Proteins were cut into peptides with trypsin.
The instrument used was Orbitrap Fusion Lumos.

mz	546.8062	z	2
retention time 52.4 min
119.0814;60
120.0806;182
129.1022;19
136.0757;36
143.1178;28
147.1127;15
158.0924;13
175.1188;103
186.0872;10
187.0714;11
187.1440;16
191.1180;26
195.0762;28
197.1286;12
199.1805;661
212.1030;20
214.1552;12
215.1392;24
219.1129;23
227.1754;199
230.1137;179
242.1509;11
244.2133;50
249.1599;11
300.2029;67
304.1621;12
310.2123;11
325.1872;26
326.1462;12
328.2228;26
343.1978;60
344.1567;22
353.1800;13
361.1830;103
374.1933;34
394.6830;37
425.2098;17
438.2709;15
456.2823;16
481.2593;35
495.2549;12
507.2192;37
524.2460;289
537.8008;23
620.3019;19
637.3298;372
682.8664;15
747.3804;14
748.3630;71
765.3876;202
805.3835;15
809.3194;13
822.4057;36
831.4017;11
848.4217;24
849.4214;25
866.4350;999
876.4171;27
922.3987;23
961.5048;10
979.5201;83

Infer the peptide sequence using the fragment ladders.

Taking the precursor at m/z 546.8062 with its charge of 2+, we get a neutral mass of 1091.598 Da.

The y ladder begins at 19.018 (water plus a proton) and is read from the C-terminus:
y1 175.1188: +156.1010 = R
y2 304.1621: +129.0433 = E
y3 361.1830: +57.0209 = G
y4 524.2460: +163.0630 = Y
y5 637.3298: +113.0838 = L/I
y6 765.3876: +128.0578 = Q
y7 866.4350: +101.0474 = T
y8 979.5201: +113.0851 = L/I
Spacing between the final y ion and MH+: 113.09 = L/I

b series read N-terminus first; origin at a proton (1.007):
b2 227.1754: +226.1681 = perhaps L/I + L/I
b3 328.2228: +101.0474 = T
b4 456.2823: +128.0595 = Q

Spectrum assigned to LITQLYGER (calc. 1091.598 Da). The steps do not tell L from I, so the letters chosen there are not shown by the ladders.

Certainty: almost certain
Fragment assignments: 175.1188: y1; 304.1621: y2; 361.1830: y3; 524.2460: y4; 637.3298: y5; 765.3876: y6; 866.4350: y7; 979.5201: y8; 227.1754: b2; 328.2228: b3; 456.2823: b4; 158.0924: y1-17; 344.1567: y3-17; 507.2192: y4-17; 620.3019: y5-17; 747.3804: y6-18; 748.3630: y6-17; 374.1933: y6-18^2+; 848.4217: y7-18; 425.2098: y7-17^2+; 961.5048: y8-18; 481.2593: y8-18^2+; 310.2123: b3-18; 438.2709: b4-18; 199.1805: a2; 537.8008: precursor-18^2+; 187.0714: int. GE; 187.1440: int. IT-28; 197.1286: int. IT-18; 212.1030: int. TQ-18; 214.1552: int. QL-28; 215.1392: int. IT; 230.1137: int. TQ; 242.1509: int. QL; 325.1872: int. ITQ-18; 343.1978: int. ITQ; 136.0757: imm. Y; 849.4214: y7-18 isotope